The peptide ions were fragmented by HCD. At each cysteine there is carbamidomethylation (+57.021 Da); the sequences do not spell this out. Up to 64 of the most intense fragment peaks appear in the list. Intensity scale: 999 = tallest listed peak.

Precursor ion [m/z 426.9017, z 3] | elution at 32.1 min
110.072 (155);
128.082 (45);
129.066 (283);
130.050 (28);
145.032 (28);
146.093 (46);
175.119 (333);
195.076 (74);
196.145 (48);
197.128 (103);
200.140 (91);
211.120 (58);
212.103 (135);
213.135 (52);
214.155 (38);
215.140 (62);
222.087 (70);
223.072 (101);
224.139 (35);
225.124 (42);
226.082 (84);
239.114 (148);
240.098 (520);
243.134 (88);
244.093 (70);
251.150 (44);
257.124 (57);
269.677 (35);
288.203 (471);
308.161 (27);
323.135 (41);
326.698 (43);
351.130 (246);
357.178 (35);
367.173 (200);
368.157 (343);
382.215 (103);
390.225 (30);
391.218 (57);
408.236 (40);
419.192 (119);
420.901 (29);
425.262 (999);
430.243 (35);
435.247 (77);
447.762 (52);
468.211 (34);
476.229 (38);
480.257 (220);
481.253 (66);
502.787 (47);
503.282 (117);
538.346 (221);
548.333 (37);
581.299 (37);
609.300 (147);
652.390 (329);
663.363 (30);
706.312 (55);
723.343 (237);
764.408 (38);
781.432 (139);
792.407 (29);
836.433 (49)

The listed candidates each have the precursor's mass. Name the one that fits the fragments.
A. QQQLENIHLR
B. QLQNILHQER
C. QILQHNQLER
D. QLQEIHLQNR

The answer is A. Count the b and y ions that match: 12 for A, 1 for B, 1 for C and 1 for D.

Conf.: 99%
Fragment matches: 110.07 = immonium H, 175.12 = y1, 213.14 = y3(2+), 215.14 = internal-LE-CO, 225.12 = internal-LE-H2O, 226.08 = internal-EN-H2O, 239.11 = b2-H2O, 240.10 = b2-NH3, 243.13 = internal-LE, 244.09 = internal-EN, 251.15 = internal-IH, 257.12 = b2, 269.68 = y4(2+), 288.20 = y2, 326.70 = y5(2+), 357.18 = internal-LEN, 367.17 = b3-H2O, 368.16 = b3-NH3, 382.22 = y6-H2O(2+), 391.22 = y6(2+), 408.24 = y3-NH3, 420.90 = parent-H2O(3+), 425.26 = y3, 447.76 = y7(2+), 480.26 = b4-H2O, 502.79 = y8-H2O(2+), 503.28 = y8-NH3(2+), 538.35 = y4, 609.30 = b5-H2O, 652.39 = y5, 723.34 = b6-H2O, 764.41 = y6-NH3, 781.43 = y6, 836.43 = b7-H2O